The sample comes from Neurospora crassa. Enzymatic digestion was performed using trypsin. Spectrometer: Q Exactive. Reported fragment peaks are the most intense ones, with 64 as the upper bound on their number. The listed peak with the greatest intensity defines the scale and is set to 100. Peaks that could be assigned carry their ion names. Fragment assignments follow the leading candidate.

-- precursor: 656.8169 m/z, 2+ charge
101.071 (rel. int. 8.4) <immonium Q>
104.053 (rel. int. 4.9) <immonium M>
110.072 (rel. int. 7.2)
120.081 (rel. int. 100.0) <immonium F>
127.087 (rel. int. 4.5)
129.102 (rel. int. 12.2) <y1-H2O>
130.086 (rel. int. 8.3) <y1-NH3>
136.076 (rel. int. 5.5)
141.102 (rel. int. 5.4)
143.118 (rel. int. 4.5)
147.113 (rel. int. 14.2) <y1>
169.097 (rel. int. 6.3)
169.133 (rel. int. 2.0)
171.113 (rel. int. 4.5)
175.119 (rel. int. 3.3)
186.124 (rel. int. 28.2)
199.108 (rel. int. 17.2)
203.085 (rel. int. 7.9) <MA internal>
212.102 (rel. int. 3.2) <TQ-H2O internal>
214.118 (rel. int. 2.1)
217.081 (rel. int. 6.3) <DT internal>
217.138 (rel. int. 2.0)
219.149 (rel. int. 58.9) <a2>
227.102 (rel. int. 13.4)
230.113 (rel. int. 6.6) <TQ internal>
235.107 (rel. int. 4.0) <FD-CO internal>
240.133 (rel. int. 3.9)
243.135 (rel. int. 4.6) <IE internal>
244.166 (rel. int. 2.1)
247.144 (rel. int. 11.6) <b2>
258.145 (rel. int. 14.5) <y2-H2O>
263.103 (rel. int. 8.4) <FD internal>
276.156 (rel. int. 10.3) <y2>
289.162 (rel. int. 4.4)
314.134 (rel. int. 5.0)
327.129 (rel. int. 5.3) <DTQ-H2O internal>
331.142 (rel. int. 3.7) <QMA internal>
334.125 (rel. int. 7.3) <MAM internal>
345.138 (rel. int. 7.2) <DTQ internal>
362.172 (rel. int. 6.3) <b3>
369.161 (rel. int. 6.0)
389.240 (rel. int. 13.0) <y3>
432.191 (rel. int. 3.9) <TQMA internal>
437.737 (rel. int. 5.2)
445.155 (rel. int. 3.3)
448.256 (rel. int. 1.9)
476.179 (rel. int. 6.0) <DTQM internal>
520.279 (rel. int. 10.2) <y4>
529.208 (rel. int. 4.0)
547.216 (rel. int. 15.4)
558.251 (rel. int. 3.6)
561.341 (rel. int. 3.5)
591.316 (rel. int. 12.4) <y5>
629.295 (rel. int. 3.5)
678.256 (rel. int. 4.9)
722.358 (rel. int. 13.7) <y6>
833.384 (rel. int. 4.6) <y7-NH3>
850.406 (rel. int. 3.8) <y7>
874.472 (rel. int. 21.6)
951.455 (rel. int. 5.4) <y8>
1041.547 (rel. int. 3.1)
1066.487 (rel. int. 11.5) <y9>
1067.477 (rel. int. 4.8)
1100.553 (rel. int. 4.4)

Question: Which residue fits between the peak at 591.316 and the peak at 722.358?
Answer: Gap of 131.042 observed, consistent with residue mass 131.040 for methionine (M).

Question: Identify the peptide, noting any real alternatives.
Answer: VFDTQMAMIEK
Certainty: almost certain, 99%
Next best: none

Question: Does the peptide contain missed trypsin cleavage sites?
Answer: The peptide contains none.

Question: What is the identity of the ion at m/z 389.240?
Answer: At m/z 389.240 the ion is y3, which denotes the last 3 residues (IEK), charge 1+.

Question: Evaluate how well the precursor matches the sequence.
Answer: The m/z calculates to 656.8174, so the error is -0.8 ppm.

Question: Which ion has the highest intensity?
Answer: Peak at m/z 120.081, assigned immonium F: the immonium ion of phenylalanine.